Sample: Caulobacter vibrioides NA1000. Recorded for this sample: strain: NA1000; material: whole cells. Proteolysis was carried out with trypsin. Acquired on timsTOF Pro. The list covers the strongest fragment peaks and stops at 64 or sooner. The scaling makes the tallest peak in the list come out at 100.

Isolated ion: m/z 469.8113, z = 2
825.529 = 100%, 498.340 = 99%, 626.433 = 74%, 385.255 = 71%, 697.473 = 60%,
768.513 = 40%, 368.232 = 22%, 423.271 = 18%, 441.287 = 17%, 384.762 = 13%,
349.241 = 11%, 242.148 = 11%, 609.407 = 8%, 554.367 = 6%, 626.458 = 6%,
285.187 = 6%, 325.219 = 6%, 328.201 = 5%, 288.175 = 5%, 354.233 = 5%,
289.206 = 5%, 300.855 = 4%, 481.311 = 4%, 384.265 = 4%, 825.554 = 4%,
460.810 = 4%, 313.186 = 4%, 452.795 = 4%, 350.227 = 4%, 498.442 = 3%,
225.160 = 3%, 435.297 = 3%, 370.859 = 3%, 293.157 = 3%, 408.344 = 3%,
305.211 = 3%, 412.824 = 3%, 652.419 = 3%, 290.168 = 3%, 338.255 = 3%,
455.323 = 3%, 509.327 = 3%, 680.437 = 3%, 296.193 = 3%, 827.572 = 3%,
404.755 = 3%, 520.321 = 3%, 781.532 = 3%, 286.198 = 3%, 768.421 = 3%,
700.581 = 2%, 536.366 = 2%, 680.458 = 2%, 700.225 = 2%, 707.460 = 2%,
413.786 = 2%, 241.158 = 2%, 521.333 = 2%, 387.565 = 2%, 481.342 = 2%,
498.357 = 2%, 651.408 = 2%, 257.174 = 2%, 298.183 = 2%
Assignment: LGAAKLPIR - 99%
PTMs: none
Monoisotopic mass: 937.6073 Da
Backbone bonds with an ion: 7 of 8
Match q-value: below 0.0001
Precursor neutral mass: 937.608 Da
Peak identities:
m/z 241.158: y4-NH3++
m/z 242.148: b3
m/z 305.211: y5-NH3++
m/z 313.186: b4
m/z 328.201: GAAK internal
m/z 349.241: y6++
m/z 368.232: y3-NH3
m/z 384.762: y7++
m/z 385.255: y3
m/z 404.755: y8-NH3++
m/z 423.271: b5-H2O
m/z 441.287: b5
m/z 460.810: precursor-H2O++
m/z 481.311: y4-NH3
m/z 498.340: y4
m/z 536.366: b6-H2O
m/z 554.367: b6
m/z 609.407: y5-NH3
m/z 626.433: y5
m/z 651.408: b7
m/z 680.437: y6-NH3
m/z 697.473: y6
m/z 768.513: y7
m/z 825.529: y8